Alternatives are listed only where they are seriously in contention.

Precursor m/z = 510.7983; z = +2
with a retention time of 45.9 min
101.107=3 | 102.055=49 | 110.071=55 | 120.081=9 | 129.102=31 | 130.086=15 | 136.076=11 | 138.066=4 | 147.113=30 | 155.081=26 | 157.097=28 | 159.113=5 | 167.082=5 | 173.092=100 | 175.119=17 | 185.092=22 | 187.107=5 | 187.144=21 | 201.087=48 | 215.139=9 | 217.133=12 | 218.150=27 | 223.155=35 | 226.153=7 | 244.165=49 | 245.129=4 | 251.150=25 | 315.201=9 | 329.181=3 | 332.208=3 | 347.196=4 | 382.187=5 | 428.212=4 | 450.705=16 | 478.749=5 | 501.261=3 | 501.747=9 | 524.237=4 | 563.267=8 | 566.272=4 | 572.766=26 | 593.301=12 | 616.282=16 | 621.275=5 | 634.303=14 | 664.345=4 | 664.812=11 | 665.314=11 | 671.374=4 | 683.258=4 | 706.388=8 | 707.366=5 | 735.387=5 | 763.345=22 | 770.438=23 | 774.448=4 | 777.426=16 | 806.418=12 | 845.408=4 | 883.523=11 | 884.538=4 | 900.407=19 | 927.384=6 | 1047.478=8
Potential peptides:
- HIVNELAPK	almost certain
Modifications: none; Elemental formula: C46H77N13O13; Calculated monoisotopic mass: 1019.5764 Da; Precursor error: +5.5 ppm; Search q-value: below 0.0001; Measured neutral mass: 1019.582 Da
Fragment annotation: 147.11 y1+ | 244.17 y2+ | 315.20 y3+ | 671.37 y6+ | 770.44 y7+ | 883.52 y8+ | 251.15 b2+ | 593.30 b5+ | 706.39 b6+ | 777.43 b7+ | 129.10 y1-H2O+ | 130.09 y1-NH3+ | 226.15 y2-H2O+ | 332.21 b3-H2O+ | 223.16 a2+ | 428.21 int(NELA) | 101.11 imm K | 102.06 imm E | 110.07 imm H
Probably co-isolated: AEPSPFHEASEEAK/3 at m/z 510.23, with 201.09 b2+ | 218.15 y2+ | 563.27 y5+ | 634.30 y6+ | 763.35 y7+ | 900.41 y8+ | 1047.48 y9+

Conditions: Digestion: trypsin. MS instrument: Orbitrap Exploris 480 | fragmentation: HCD.